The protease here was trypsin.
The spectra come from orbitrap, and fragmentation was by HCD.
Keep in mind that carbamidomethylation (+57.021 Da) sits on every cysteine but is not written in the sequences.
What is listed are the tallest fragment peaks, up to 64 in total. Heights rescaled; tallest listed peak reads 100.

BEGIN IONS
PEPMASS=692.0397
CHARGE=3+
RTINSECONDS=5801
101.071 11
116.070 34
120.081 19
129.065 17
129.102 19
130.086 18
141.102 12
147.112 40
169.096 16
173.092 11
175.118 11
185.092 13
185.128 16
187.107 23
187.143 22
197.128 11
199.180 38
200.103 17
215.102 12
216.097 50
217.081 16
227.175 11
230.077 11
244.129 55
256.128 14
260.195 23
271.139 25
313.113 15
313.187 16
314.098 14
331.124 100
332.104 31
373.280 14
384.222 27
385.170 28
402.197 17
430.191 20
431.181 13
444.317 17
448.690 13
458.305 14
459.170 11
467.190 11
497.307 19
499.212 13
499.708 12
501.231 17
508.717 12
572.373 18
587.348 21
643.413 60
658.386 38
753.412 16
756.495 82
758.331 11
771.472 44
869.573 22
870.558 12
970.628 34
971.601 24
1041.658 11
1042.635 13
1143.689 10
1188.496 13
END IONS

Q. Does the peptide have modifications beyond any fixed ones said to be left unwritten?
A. None.

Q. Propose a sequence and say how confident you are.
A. TNDVAGDGTTTATILAQALIK (99%)

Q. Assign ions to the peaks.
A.
331.124	b3+
756.495	y7+
643.413	y6+
216.097	b2+
147.112	y1+
199.180	internal IL-CO
970.628	y9+
384.222	internal LAQA
271.139	internal AQA
187.107	internal DV-CO
260.195	y2+
869.573	y8+
187.143	y3++
430.191	b4+
129.102	y1-H2O+
572.373	y5+
130.086	y1-NH3+
501.231	b5+
200.103	internal AQ
129.065	internal AG
402.197	a4+
444.317	y4+
185.128	internal LA
313.187	internal LAQ
313.113	b3-H2O+
314.098	b3-NH3+
373.280	y3+
1188.496	b13-NH3+
215.102	internal DV
227.175	internal IL
101.071	imm. Q
230.077	internal ND
173.092	internal TA
1041.658	y10+

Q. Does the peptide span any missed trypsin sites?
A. No.

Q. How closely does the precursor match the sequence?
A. m/z (calc) = 692.0391; error = +0.9 ppm.

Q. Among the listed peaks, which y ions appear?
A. y1, y2, y3, y4, y5, y6, y7, y8, y9 and y10.